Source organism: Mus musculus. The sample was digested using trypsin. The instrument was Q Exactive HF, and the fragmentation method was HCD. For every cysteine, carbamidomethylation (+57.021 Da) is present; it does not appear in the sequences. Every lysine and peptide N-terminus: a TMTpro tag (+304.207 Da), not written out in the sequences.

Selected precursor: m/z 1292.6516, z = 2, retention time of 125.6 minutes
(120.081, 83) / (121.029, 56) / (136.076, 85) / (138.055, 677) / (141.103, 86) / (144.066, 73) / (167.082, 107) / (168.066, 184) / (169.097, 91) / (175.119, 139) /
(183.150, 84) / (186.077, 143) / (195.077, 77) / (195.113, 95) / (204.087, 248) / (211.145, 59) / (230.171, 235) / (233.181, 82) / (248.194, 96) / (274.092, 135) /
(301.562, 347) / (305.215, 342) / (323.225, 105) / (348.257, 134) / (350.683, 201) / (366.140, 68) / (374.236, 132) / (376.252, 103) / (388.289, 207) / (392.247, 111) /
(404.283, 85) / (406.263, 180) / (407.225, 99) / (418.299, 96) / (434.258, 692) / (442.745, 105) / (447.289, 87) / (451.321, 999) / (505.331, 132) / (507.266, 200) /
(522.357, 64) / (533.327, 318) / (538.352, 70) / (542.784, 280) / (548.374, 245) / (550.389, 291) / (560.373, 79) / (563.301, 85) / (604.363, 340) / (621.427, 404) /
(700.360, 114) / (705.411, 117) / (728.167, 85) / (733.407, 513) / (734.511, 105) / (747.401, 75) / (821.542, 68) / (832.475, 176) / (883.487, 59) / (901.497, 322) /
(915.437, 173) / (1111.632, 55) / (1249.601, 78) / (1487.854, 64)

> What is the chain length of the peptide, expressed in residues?
Peptide length = 18 residues.

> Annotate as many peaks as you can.
| m/z | ion |
|---|---|
| 451.32 | y1 +K |
| 550.39 | y2 +V |
| 621.43 | y3 +A |
| 734.51 | y4 +I |
| 821.54 | y5 +S |
| 434.26 | b1 +E |
| 533.33 | b2 +V |
| 604.36 | b3 +A |
| 733.41 | b4 +E |
| 832.48 | b5 +V |
| 1487.85 | y12-H3PO4 |
| 901.50 | b6-H3PO4 |
| 1111.63 | b8-H3PO4 |
| 406.26 | a1 |
| 505.33 | a2 |
| 705.41 | a4 |
| 183.15 | int. PL-CO |
| 211.15 | int. PL |
| 305.22 | cleaved tag |

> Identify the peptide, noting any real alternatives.
EVAEVS[Phospho]PLS[Phospho]AANMSIAVK - 99%

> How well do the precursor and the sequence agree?
The error is -1.2 ppm, given a calculated m/z of 1292.6532.

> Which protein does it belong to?
Voltage-dependent P/Q-type calcium channel subunit alpha-1A (Cacna1a, P97445), residues 747 to 764.

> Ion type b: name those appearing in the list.
b1, b2, b3, b4 and b5.